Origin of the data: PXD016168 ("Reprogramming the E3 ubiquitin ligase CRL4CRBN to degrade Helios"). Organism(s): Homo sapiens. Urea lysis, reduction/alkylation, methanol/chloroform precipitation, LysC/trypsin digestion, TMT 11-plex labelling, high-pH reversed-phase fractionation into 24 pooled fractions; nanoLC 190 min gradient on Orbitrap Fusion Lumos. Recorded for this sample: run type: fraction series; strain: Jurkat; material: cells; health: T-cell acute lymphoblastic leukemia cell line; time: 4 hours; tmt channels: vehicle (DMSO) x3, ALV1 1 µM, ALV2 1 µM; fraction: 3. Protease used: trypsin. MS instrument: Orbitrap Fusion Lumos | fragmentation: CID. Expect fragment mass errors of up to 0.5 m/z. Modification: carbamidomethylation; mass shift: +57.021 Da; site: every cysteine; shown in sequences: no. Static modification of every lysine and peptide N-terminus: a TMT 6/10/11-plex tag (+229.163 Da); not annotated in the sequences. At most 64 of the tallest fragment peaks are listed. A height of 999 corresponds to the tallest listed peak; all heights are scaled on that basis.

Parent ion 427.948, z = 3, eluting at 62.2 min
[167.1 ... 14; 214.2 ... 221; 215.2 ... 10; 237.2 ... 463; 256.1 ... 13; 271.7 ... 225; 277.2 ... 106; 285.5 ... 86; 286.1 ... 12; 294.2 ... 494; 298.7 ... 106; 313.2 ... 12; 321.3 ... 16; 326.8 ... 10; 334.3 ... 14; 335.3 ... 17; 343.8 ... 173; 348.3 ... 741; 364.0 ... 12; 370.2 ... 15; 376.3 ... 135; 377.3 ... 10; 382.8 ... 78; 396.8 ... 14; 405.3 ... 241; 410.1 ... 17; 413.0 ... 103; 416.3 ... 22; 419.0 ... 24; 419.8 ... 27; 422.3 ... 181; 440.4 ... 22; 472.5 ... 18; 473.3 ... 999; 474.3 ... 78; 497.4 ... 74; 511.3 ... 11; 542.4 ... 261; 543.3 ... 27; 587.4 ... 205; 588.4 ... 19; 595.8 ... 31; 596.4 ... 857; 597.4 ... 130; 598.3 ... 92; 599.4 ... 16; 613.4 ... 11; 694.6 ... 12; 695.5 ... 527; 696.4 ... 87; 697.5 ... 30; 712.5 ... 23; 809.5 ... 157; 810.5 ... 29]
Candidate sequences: {"PIGVVNPK": 0.99}
PTMs: only the fixed ones; Theoretical neutral mass: 1280.8222 Da; Cleavages seen: 6 of 7; Protein's organism: Homo sapiens; Residues the ladder does not order: P1-I2
Fragment annotation: 473.3 is y2, 596.4 is b4, 348.3 is b5^2, 695.5 is b5, 294.2 is y3^2, 237.2 is y2^2, 405.3 is b6^2, 587.4 is y3, 343.8 is y4^2, 809.5 is b6, 376.3 is y1, 597.4 is b4 isotope, 298.7 is b4^2, 696.4 is b5 isotope, 474.3 is y2 isotope, 497.4 is b3, 810.5 is b6 isotope, 440.4 is b2, 588.4 is y3 isotope, 377.3 is y1 isotope